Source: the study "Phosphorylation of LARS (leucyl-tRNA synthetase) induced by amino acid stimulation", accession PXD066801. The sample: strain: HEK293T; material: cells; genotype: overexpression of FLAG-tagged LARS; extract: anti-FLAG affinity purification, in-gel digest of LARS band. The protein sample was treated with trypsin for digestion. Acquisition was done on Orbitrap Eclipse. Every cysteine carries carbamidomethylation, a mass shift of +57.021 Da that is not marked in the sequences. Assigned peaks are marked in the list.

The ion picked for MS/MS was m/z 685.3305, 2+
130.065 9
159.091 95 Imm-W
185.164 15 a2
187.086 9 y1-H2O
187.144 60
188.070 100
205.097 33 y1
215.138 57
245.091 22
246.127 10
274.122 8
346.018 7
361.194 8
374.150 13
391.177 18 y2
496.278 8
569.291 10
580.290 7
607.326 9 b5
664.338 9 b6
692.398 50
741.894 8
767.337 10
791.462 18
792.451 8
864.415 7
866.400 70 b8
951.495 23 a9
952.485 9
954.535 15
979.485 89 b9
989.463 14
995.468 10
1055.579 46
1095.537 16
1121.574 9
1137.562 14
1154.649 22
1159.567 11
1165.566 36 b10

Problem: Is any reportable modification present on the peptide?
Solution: No.

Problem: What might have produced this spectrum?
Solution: LVEQHGSDIWW (prob. 0.98)